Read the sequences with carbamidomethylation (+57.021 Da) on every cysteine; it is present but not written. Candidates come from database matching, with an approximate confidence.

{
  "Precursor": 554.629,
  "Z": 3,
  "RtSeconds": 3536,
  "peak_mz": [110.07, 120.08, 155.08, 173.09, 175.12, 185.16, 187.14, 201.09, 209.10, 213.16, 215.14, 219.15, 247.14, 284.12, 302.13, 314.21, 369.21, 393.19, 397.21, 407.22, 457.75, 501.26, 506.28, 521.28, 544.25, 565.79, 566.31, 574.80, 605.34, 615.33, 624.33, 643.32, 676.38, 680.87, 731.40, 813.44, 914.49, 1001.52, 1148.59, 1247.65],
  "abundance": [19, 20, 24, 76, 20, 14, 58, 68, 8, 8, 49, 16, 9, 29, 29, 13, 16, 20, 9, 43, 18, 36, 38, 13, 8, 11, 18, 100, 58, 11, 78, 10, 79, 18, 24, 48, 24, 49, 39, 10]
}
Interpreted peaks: 110.07 is imm. H | 120.08 is imm. F | 173.09 is a2 | 175.12 is y1 | 185.16 is int LV-CO | 187.14 is int TL-CO | 201.09 is b2 | 209.10 is int HA | 213.16 is int LV | 215.14 is int TL | 219.15 is int VF-CO | 247.14 is int VF | 284.12 is b3-H2O | 302.13 is b3 | 314.21 is int TLV | 393.19 is y3 | 407.22 is y7 2+ | 457.75 is y8 2+ | 501.26 is y9 2+ | 506.28 is y4 | 565.79 is y10-H2O 2+ | 574.80 is y10 2+ | 605.34 is y5 | 615.33 is y11-H2O 2+ | 624.33 is y11 2+ | 676.38 is y6 | 680.87 is y12 2+ | 731.40 is y13 2+ | 813.44 is y7 | 914.49 is y8 | 1001.52 is y9 | 1148.59 is y10 | 1247.65 is y11
Rank 1: AETLVFSTHAVISMR [0.99]
Modifications: none | Formula: C73H120N20O22S | Calculated mass: 1660.8607 Da | Share of listed intensity explained: 92% | Cleavages seen: 12 of 14 | From protein: G protein-activated inward rectifier potassium channel 2 (KCNJ6, P48051) | Position in protein: 200-214 | Protein's organism: Homo sapiens | Observed mass: 1660.865 Da | Residues the ladder does not order: A1-E2, S13-M14

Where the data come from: Taxon: Homo sapiens. Protein digestion was performed with trypsin. The fragmentation method was HCD.